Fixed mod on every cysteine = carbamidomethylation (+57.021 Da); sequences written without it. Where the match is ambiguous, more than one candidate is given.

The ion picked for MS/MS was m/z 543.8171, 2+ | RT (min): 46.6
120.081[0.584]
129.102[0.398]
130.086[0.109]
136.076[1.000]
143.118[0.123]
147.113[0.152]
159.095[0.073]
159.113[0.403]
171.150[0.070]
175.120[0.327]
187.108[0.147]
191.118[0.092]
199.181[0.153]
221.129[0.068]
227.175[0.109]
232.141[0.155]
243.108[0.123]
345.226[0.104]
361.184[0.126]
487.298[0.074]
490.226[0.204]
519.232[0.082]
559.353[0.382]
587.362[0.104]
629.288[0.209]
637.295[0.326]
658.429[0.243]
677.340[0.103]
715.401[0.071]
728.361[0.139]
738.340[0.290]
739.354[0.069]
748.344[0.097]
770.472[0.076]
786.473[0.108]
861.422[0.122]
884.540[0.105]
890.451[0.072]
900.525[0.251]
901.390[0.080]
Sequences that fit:
- SVNQVTLLGR | 99%
Cleavages seen: 7 of 9
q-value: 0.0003
Order taken from the database: S1-V2, T6-L7
Fragment assignments: a2 (159.113); y1 (175.120); b2 (187.108); y2 (232.141); y3 (345.226); y5 (559.353); y6 (658.429); y7 (786.473); y8 (900.525)

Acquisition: For digestion, trypsin was used. Recorded on Q Exactive HF.